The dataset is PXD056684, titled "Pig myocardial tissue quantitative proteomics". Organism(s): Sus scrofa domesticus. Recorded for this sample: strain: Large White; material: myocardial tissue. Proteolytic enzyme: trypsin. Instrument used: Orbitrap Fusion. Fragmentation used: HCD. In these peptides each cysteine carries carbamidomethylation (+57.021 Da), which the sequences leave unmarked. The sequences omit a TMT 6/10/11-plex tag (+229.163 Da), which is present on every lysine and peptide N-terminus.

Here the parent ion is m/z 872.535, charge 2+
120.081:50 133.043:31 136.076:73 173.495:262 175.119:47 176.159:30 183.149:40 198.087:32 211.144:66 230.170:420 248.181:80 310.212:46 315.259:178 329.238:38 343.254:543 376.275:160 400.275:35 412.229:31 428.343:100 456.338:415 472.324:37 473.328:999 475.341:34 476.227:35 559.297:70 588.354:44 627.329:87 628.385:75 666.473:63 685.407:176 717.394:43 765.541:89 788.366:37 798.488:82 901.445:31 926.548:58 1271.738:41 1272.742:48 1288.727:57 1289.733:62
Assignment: LIPLVYVEDPK - firm, 99%
Mods: only the fixed ones
Share of listed intensity explained: 72%
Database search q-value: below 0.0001
Neutral mass: 1743.055 Da
Order not shown by the fragments: P3-L4, Y6-V7
Explained peaks: 376.28: y1+ | 473.33: y2+ | 588.35: y3+ | 717.39: y4+ | 1288.73: y9+ | 343.25: b1+ | 456.34: b2+ | 666.47: b4+ | 765.54: b5+ | 1271.74: b9+ | 315.26: a1+ | 428.34: a2+ | 183.15: int(IP-CO) | 211.14: int(IP) | 310.21: int(PLV) | 136.08: Imm-Y | 230.17: tag ion | 1272.74: b9+ M+1 | 1289.73: y9+ M+1